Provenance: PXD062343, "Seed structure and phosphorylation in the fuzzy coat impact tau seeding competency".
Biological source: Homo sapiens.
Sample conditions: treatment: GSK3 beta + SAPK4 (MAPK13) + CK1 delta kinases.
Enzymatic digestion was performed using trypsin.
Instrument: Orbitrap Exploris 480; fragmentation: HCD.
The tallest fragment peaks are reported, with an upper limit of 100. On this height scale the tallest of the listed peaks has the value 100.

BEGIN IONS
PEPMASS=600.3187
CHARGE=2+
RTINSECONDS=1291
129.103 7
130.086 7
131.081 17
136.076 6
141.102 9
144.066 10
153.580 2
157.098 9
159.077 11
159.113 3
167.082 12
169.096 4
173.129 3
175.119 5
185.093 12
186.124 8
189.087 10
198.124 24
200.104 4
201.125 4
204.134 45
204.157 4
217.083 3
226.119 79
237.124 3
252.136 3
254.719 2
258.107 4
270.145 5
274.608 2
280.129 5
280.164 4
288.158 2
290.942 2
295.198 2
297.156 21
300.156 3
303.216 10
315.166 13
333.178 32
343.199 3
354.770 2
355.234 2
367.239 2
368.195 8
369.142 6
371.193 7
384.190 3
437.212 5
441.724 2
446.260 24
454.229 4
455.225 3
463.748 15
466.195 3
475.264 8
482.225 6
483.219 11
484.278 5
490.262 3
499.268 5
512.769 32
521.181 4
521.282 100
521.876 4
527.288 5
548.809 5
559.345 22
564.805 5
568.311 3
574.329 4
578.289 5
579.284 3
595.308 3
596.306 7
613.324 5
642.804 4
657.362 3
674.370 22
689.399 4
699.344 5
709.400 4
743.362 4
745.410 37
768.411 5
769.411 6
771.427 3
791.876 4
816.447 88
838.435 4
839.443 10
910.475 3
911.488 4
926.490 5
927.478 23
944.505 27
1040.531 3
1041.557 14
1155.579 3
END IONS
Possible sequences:
#1 ASPQAADLLE[Carbamidomethyl]K 45%
#2 ASPQAADLLEK[Carbamidomethyl] 30%
#3 something unlisted 25%
Positional isomers that this scan does not fully resolve.
Matched peaks, taking the likeliest candidate:
  129.103 y1-H2O
  130.086 y1-NH3
  131.081 a2
  157.098 SP-CO internal
  159.077 b2
  167.082 SP-H2O internal
  185.093 SP internal
  198.124 PQ-CO internal
  200.104 QA internal
  226.119 PQ internal
  258.107 AAD internal
  297.156 PQA internal
  300.156 LE[Carbamidomethyl] internal
  315.166 y2-H2O
  333.178 y2
  368.195 PQAA internal
  371.193 AADL internal
  384.190 b4
  437.212 b5-H2O
  446.260 y3
  455.225 b5
  463.748 y8-H2O(2+)
  483.219 PQAAD internal
  512.769 y9-NH3(2+)
  521.282 y9(2+)
  559.345 y4
  564.805 y10(2+)
  596.306 PQAADL internal
  674.370 y5
  745.410 y6
  816.447 y7
  926.490 y8-H2O
  927.478 y8-NH3
  944.505 y8
  1041.557 y9